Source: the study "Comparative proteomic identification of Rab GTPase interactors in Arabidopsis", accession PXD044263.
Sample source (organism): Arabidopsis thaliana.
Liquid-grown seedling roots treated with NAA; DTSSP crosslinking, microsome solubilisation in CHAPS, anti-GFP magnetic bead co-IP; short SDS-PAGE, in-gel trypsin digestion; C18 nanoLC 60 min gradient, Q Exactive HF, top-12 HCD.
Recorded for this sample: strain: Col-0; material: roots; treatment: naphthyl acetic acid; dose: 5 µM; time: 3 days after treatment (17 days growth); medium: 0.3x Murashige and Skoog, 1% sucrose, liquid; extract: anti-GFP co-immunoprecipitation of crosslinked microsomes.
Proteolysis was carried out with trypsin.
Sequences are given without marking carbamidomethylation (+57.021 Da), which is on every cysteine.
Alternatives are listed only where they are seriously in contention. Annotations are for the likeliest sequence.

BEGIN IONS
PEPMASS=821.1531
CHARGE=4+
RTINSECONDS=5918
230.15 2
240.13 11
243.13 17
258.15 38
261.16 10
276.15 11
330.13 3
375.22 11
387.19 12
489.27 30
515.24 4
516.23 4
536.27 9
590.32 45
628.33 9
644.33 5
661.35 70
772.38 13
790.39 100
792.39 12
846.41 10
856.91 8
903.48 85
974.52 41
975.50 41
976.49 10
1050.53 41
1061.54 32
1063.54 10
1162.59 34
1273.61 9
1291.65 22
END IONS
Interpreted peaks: 276.15 is y2 +EK; 375.22 is y3 +V; 489.27 is y4 +N; 590.32 is y5 +T; 661.35 is y6 +A; 790.39 is y7 +E; 903.48 is y8 +L; 974.52 is y9 +A; 1061.54 is y10 +S; 1162.59 is y11 +T; 1291.65 is y12 +E; 258.15 is b3 +SVA; 387.19 is b4 +E; 516.23 is b5 +E; 772.38 is y7-H2O; 240.13 is b3-H2O; 856.91 is b17-H2O^2; 230.15 is a3; 243.13 is internal LE; 330.13 is internal AEE
ID: SVAEEDGQSLAEKEGLSFLETSALEATNVEK
ID confidence: good
Mods: none
Chemical formula: C139H225N35O56
Calculated mass: 3280.5834 Da
Explained intensity: 78%
Backbone bonds with an ion: 14 of 30
Protein's organism: Arabidopsis thaliana
Measured neutral mass: 3280.583 Da
Residues the ladder does not order: S1-A3, D6-L19, E30-K31